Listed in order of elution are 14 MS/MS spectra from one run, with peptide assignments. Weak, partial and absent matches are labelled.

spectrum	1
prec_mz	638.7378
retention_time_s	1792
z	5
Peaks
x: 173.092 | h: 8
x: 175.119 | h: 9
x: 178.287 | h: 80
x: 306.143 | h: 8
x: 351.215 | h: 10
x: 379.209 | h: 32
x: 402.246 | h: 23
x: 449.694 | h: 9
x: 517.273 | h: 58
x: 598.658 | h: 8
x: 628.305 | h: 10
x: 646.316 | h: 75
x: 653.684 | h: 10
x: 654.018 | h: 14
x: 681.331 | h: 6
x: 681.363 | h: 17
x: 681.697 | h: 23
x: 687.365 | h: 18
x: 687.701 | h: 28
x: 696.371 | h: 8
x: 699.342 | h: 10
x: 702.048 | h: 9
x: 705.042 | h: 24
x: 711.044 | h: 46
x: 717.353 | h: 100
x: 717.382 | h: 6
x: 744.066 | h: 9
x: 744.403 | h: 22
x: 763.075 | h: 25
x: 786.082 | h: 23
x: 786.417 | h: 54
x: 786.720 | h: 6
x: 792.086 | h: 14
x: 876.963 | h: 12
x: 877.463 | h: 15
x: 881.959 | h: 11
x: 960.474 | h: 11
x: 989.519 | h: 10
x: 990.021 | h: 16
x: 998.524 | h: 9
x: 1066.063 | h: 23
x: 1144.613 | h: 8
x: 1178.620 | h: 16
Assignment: GALHPGLQFSLGQHRYPVTAVGSVAEDNLR
Certainty: 90%
Next best: none
Mods: none | Error: +1.5 ppm
Matched peaks: internal-TA (173.092); y1+ (175.119); a4+ (351.215); b4+ (379.209); y3+ (402.246); y4+ (517.273); y5-H2O+ (628.305); y5+ (646.316); b18+++ (653.684); b18+++ 13C (654.018); b19+++ (687.365); b19+++ 13C (687.701); y6-H2O+ (699.342); b20+++ (711.044); y6+ (717.353); b21+++ (744.066); b21+++ 13C (744.403); b22+++ (763.075); b23+++ (792.086); b16++ (881.959); y9+ (960.474); b20++ (1066.063)

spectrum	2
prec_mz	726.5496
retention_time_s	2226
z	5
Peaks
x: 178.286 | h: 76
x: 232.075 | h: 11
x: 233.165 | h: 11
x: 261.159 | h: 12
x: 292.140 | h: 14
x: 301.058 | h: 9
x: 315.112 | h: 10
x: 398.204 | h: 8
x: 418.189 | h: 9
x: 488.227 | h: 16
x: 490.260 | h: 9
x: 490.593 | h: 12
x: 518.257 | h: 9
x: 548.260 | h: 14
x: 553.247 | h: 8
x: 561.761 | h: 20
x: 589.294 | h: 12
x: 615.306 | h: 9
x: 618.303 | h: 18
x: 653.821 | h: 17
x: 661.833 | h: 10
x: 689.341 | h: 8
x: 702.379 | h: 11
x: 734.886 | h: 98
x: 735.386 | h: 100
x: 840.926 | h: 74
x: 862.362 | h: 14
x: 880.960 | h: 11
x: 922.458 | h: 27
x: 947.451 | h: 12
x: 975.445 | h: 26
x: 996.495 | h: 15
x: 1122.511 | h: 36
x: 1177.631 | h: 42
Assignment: NNRYPGC(cam)LFIAAC(cam)TFYPDPGHPIHQLADQQK
Certainty: 90%
Next best: none
Mods: carbamidomethylation on C7 and carbamidomethylation on C13 | Error: -0.6 ppm
Matched peaks: internal-AC(cam) (232.075); internal-LF-CO (233.165); internal-LF (261.159); internal-PGH (292.140); internal-PGC(cam) (315.112); b8++ (488.227); y13+++ (490.260); y13+++ 13C (490.593); y4+ (518.257); b4+ (548.260); b9-NH3++ (553.247); b9++ (561.761); y5+ (589.294); y16+++ (615.306); b10++ (618.303); b11++ (653.821); b12++ (689.341); y6+ (702.379); y13++ (734.886); y13++ 13C (735.386); y15++ (840.926); b7+ (862.362); y16++ (922.458); a8+ (947.451); b8+ (975.445); b9+ (1122.511); y10+ (1177.631)

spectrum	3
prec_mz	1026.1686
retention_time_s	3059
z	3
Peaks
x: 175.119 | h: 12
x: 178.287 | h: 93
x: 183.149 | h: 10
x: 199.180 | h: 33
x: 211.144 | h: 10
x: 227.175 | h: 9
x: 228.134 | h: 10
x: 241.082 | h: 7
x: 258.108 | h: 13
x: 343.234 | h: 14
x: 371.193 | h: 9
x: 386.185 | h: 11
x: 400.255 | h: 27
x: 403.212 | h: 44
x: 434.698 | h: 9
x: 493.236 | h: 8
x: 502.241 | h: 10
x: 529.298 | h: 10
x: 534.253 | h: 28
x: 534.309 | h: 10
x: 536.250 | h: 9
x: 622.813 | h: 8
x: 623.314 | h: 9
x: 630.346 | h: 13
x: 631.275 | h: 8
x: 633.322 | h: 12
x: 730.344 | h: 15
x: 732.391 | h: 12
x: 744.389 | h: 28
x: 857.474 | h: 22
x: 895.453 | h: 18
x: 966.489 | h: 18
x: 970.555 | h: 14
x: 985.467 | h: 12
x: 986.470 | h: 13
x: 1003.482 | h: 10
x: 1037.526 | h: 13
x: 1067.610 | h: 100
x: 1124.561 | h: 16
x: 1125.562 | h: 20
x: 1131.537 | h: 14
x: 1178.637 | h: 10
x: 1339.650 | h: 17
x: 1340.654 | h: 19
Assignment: LIQEQADASHYFSDEFQPLLNTEGPVK
Certainty: 90%
Next best: none
Mods: none | Error: +0.5 ppm
Matched peaks: a2+ (199.180); b2+ (227.175); internal-ADA (258.108); y3+ (343.234); internal-IQE (371.193); y4+ (400.255); y5+ (529.298); y10++ (534.309); y6+ (630.346); y7+ (744.389); y8+ (857.474); y9+ (970.555); y10+ (1067.610); y20-NH3++ (1131.537); y11-NH3+ (1178.637)

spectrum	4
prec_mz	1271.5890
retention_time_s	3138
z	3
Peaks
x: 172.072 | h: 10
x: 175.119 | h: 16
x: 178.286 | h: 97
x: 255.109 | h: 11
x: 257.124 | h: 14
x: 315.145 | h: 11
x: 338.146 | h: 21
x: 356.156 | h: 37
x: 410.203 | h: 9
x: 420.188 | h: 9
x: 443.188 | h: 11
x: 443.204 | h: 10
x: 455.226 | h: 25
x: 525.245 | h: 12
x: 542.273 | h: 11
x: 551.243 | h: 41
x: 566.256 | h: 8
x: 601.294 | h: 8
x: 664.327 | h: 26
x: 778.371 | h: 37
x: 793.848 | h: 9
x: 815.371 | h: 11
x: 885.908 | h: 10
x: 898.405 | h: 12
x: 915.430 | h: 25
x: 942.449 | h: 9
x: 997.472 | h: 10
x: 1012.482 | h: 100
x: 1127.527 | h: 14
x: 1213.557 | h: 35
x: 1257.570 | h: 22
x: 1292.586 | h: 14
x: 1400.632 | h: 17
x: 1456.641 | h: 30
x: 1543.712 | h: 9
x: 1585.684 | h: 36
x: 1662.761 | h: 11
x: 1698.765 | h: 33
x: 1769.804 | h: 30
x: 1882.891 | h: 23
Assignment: NGTTVQQWVSQAGAQDC(cam)VLALENESNPHNLGGMMR
Certainty: 90%
Next best: none
Mods: carbamidomethylation on C17 | Error: -0.3 ppm
Matched peaks: b2+ (172.072); y1+ (175.119); b3-H2O+ (255.109); internal-QQ (257.124); internal-QW (315.145); b4-H2O+ (356.156); internal-QQW (443.204); b5-H2O+ (455.226); internal-VQQW (542.273); y5+ (551.243); b6+ (601.294); y6+ (664.327); y7+ (778.371); b8-NH3+ (898.405); b8+ (915.430); b9-NH3+ (997.472); y9+ (1012.482); y11+ (1213.557); y24++ (1292.586); y13+ (1456.641); y14+ (1585.684); y15+ (1698.765); y16+ (1769.804); y17+ (1882.891)

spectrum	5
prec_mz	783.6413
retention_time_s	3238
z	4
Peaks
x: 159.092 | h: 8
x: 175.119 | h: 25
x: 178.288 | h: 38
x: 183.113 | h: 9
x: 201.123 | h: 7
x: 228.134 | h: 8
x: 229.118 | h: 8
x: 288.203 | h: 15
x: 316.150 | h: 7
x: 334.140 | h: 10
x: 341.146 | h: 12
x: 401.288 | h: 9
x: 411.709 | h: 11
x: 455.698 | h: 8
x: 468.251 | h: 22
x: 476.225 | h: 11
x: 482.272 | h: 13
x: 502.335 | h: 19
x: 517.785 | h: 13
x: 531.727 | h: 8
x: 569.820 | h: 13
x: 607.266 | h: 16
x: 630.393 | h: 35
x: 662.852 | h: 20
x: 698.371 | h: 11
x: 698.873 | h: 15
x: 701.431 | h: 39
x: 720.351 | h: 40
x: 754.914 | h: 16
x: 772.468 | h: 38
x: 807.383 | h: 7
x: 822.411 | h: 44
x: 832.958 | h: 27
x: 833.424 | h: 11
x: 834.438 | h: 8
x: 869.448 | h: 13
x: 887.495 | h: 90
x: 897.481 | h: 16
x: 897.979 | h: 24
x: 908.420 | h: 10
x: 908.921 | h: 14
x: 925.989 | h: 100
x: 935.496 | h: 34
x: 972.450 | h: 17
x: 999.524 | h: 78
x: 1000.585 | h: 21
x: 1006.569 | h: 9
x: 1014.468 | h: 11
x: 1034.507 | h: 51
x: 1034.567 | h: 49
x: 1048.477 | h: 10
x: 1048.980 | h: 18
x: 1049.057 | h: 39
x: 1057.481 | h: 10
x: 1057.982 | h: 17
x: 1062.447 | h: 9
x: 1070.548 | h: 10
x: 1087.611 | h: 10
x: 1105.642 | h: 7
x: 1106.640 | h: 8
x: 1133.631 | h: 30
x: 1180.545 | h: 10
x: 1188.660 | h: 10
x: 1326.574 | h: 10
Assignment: GRFDMIISNPPFHDGMQTSLDAAQTLIR
Certainty: 99%
Next best: none
Mods: none | Error: +1.0 ppm
Matched peaks: y1+ (175.119); y2+ (288.203); internal-SLD (316.150); y3+ (401.288); b4+ (476.225); y4+ (502.335); b5+ (607.266); y5+ (630.393); y6+ (701.431); b6+ (720.351); y7+ (772.468); y8+ (887.495); b16++ (908.420); b16++ 13C (908.921); b17++ (972.450); y9+ (1000.585); b18-NH3++ (1014.468); b9+ (1034.507); b19-H2O++ (1057.481); b19-NH3++ (1057.982); y10+ (1087.611); b21++ (1180.545); y11+ (1188.660)
Probably mixed in: DRPLPQDLVVFGEVGLAGEIRPVPSGQER, 4+, precursor 783.42. Ions: b4+ (482.272); b7+ (822.411); y8+ (869.448); b8+ (935.496); b9+ (1034.567); b10+ (1133.631)

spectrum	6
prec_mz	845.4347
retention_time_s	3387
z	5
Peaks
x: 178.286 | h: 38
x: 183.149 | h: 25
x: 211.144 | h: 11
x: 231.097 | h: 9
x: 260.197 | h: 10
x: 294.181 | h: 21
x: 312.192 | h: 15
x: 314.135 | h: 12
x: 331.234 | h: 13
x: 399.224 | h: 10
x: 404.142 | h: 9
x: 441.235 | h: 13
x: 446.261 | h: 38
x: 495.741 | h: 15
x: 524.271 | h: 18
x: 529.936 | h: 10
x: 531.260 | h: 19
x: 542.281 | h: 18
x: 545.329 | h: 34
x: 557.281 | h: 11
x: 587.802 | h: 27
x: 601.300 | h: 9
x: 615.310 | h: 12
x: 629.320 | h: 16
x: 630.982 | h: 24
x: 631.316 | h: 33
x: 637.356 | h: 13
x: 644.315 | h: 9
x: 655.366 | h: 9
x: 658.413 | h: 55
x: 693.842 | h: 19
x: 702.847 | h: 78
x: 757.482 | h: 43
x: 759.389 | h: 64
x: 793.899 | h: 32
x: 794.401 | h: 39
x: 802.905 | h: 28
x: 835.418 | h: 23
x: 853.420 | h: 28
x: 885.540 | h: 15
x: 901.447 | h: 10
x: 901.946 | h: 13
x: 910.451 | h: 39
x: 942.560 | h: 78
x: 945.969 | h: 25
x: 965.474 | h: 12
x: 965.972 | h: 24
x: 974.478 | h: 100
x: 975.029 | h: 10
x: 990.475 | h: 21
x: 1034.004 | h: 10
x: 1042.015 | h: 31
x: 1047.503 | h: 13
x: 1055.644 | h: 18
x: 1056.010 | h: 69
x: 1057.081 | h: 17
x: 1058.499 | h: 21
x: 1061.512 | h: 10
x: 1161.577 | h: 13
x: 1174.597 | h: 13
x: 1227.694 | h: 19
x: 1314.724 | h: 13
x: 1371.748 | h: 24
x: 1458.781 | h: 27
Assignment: RISEETHHALTELSTNAGYPITETLSGSGDLGQVLVDAIK
Certainty: 99%
Next best: none
Mods: none | Error: -0.5 ppm
Matched peaks: internal-PI-CO (183.149); internal-PI (211.144); internal-ET (231.097); y2+ (260.197); internal-PIT-H2O (294.181); internal-PIT (312.192); y3+ (331.234); internal-LVDA (399.224); internal-PITE (441.235); y4+ (446.261); b8++ (495.741); b9++ (531.260); internal-PITET (542.281); y5+ (545.329); b10++ (587.802); b5+ (615.310); b11-H2O++ (629.320); b17+++ (630.982); b17+++ 13C (631.316); internal-PITETL (655.366); y6+ (658.413); b12-H2O++ (693.842); b12++ (702.847); y7+ (757.482); b13++ (759.389); b14-H2O++ (793.899); b14-H2O++ 13C (794.401); b14++ (802.905); b7+ (853.420); y8+ (885.540); b16-H2O++ (901.447); b16-NH3++ (901.946); b16++ (910.451); y9+ (942.560); b17++ (945.969); b18-H2O++ (965.474); b18-NH3++ (965.972); b18++ (974.478); b8+ (990.475); b19-NH3++ (1047.503); y10+ (1055.644); b19++ (1056.010); y21++ (1057.081); b9+ (1061.512); b10+ (1174.597); y12+ (1227.694); y13+ (1314.724); y14+ (1371.748); y15+ (1458.781)

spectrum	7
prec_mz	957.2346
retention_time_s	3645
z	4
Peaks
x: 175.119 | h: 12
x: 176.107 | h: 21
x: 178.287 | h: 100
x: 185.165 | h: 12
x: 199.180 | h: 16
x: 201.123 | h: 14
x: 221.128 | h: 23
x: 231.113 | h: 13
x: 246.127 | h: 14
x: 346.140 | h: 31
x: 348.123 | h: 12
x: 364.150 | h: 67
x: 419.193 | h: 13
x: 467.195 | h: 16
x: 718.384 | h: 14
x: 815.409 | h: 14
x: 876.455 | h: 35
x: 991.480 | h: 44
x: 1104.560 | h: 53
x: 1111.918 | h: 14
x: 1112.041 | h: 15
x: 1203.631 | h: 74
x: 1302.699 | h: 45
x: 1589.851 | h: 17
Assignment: FTDMIDGQTITRQTDELTGLSSLVVLDSAERTAGGK
Certainty: 60%
Next best: none
Matched peaks: internal-LS (201.123); a2+ (221.128); b2-H2O+ (231.113); b3-H2O+ (346.140); internal-TDM (348.123); b3+ (364.150); y7+ (718.384); y9+ (876.455); y10+ (991.480); y11+ (1104.560); y12+ (1203.631); y13+ (1302.699); y16+ (1589.851)

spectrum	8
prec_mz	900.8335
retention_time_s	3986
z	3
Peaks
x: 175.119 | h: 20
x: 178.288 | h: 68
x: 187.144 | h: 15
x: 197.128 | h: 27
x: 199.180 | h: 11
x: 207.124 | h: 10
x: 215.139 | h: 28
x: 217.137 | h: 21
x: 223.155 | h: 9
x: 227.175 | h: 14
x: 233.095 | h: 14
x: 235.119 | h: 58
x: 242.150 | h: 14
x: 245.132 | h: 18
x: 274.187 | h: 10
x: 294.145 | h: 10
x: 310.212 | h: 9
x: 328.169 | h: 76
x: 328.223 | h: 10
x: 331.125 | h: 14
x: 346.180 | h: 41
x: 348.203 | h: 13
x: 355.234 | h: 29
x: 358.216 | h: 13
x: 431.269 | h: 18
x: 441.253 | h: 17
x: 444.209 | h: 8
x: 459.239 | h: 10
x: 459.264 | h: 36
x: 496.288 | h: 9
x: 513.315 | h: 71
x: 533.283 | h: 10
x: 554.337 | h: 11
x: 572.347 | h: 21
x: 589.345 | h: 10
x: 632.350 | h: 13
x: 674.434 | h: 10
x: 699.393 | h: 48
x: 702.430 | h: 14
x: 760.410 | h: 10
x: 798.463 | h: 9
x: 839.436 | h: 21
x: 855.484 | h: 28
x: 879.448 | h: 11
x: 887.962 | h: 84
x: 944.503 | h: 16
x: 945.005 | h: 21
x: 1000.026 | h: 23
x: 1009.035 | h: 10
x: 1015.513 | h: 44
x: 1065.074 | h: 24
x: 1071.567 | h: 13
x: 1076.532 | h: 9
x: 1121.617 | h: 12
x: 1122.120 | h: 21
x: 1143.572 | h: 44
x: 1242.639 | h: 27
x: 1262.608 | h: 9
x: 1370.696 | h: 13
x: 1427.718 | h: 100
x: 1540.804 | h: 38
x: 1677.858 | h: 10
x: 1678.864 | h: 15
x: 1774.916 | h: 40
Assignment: LTMLLLQLPHIGQVQC(cam)GVWPAAVR
Certainty: 99%
Next best: none
Mods: carbamidomethylation on C16 | Error: +0.7 ppm
Matched peaks: y1+ (175.119); a2+ (187.144); b2-H2O+ (197.128); internal-LL-CO (199.180); internal-PH-CO (207.124); b2+ (215.139); internal-ML-CO (217.137); internal-LL (227.175); internal-TM (233.095); internal-PH (235.119); internal-LQ (242.150); internal-ML (245.132); y2+ (274.187); b3-H2O+ (328.169); b3+ (346.180); internal-LPH (348.203); internal-LLQ (355.234); internal-MLL (358.216); a4+ (431.269); b4-H2O+ (441.253); b4+ (459.264); y5-NH3+ (496.288); y5+ (513.315); internal-PHIGQ (533.283); b5-H2O+ (554.337); b5+ (572.347); internal-PHIGQV (632.350); y6+ (699.393); y7+ (798.463); y15++ (839.436); y8+ (855.484); y16-NH3++ (879.448); y16++ (887.962); y17++ (944.503); y17++ 13C (945.005); y18-NH3++ (1000.026); y9+ (1015.513); y19++ (1065.074); y20++ (1121.617); y20++ 13C (1122.120); y10+ (1143.572); y11+ (1242.639); y12+ (1370.696); y13+ (1427.718); y14+ (1540.804); y15+ (1677.858); y15+ 13C (1678.864); y16+ (1774.916)

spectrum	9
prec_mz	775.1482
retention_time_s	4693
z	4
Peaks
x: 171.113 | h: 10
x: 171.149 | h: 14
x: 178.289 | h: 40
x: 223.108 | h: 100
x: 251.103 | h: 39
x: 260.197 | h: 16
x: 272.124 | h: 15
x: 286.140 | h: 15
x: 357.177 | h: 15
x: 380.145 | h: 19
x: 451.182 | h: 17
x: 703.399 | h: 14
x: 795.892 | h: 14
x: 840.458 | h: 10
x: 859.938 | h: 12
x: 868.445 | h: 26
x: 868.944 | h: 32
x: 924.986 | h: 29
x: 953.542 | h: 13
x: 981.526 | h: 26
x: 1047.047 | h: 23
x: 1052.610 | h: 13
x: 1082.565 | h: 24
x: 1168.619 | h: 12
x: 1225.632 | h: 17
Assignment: SYEAVVDGLAMLIGSHC(cam)EIVLHSLQDLK
Certainty: 90%
Next best: none
Mods: carbamidomethylation on C17 | Error: +0.4 ppm
Matched peaks: internal-AV (171.113); a2+ (223.108); b2+ (251.103); y2+ (260.197); internal-VDG (272.124); internal-DGL (286.140); internal-LQD (357.177); b3+ (380.145); b4+ (451.182); y6+ (703.399); y7+ (840.458); y15-NH3++ (859.938); y15++ (868.445); y15++ 13C (868.944); y16++ (924.986); y8+ (953.542); y17++ (981.526); y18++ (1047.047); y9+ (1052.610); y19++ (1082.565)

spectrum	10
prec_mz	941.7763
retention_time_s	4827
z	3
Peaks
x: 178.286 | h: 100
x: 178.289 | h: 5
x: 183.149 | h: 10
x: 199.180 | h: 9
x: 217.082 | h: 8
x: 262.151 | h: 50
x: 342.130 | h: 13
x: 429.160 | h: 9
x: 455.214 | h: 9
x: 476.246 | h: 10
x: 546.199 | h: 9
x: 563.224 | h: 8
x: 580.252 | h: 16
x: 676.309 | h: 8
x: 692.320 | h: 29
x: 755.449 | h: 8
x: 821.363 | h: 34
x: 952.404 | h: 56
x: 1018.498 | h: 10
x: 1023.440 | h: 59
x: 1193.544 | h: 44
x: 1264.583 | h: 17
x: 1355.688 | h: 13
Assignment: GFNNFIDPISPDELAGLAMESEVDSR
Certainty: 90%
Next best: none
Mods: none | Error: +0.1 ppm
Matched peaks: internal-ES (217.082); y2+ (262.151); internal-PDE (342.130); internal-SPDE (429.160); internal-PDEL (455.214); y4+ (476.246); b5-NH3+ (563.224); b5+ (580.252); b6-NH3+ (676.309); y6+ (692.320); y7+ (821.363); y8+ (952.404); b9+ (1018.498); y9+ (1023.440); y11+ (1193.544); y12+ (1264.583)

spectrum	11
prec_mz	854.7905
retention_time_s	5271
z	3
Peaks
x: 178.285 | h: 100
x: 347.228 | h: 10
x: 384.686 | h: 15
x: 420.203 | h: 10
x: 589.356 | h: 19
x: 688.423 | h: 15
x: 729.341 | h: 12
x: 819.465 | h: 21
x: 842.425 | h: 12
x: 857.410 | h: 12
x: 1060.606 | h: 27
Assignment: QSGVGANATALIGFSQGAIMVLESIK
Certainty: 60%
Next best: none
Matched peaks: y3+ (347.228); y5+ (589.356); y6+ (688.423); y7+ (819.465); b10+ (857.410); y10+ (1060.606)

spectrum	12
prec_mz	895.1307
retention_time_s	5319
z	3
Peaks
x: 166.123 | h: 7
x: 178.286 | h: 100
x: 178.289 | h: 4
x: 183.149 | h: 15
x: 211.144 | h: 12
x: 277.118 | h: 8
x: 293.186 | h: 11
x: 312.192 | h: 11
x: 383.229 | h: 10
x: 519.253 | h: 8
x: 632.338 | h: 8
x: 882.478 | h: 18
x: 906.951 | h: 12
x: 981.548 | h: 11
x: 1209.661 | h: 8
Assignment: FEPLTALVAADSGMADIVHIIEQSR
Certainty: 90%
Next best: none
Mods: none | Error: +0.6 ppm
Matched peaks: b2+ (277.118); internal-PLT (312.192); internal-PLTA (383.229); y4+ (519.253); y5+ (632.338); y7+ (882.478); y17++ (906.951); y8+ (981.548); y10+ (1209.661)

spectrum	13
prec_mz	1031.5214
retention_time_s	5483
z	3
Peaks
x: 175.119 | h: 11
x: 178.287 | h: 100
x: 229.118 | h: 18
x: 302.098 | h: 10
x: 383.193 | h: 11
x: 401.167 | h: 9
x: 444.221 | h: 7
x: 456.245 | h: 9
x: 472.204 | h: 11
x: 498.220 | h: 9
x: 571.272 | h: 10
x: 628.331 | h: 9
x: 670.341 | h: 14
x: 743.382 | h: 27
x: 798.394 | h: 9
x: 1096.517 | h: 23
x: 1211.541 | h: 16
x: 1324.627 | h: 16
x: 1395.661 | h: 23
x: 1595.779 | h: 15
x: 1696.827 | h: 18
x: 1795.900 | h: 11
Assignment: LDATNIVDADVAVVTSIALDHTDWLGPDR
Certainty: 90%
Next best: none
Mods: none | Error: -1.2 ppm
Matched peaks: y1+ (175.119); b2+ (229.118); internal-DAD (302.098); b4-H2O+ (383.193); internal-VDAD (401.167); y4+ (444.221); b5-NH3+ (498.220); b6+ (628.331); y6+ (743.382); y14++ (798.394); y9+ (1096.517); y10+ (1211.541); y11+ (1324.627); y12+ (1395.661); y14+ (1595.779); y15+ (1696.827); y16+ (1795.900)

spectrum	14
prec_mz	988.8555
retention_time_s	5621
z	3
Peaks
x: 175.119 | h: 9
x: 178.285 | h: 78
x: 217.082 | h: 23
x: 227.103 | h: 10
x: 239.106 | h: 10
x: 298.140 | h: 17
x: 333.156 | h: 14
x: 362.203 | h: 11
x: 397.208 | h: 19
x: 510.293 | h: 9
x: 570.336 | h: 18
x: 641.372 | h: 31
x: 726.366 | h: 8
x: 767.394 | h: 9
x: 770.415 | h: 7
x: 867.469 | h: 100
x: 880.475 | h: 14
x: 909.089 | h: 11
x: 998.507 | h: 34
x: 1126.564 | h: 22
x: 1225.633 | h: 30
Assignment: SEIPAEVIEQLVFGQVVQMPEAPNIAR
Certainty: 90%
Next best: none
Mods: none | Error: +0.7 ppm
Matched peaks: y1+ (175.119); b2+ (217.082); internal-PE (227.103); internal-PAE (298.140); internal-FGQ (333.156); internal-PAEV (397.208); internal-PAEVI (510.293); y5+ (570.336); y6+ (641.372); b7+ (726.366); y7+ (770.415); y8+ (867.469); y9+ (998.507); y10+ (1126.564); y11+ (1225.633)

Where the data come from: In terms of species, the sample is from Escherichia coli. Anti-FLAG pulldown with TEV elution; sulfo-SDA crosslinking (50-1000 µM) with UV stimulation at 365 nm; LysC/trypsin digestion; Superdex peptide SEC fractionation; nanoLC on 50 cm EASY-Spray C18; Orbitrap Fusion Lumos DDA with HCD; xiSEARCH. The sample: run type: fraction series; strain: K12; material: affinity pull-down eluate from cell lysate; genotype: SPA-tagged nusG; treatment: anti-FLAG pull-down, bait NusG; extract: sulfo-SDA crosslinked tryptic peptides, peptide size exclusion fraction; fraction: SEC fraction 06. Proteolysis was carried out with trypsin. MS used: Orbitrap Fusion Lumos.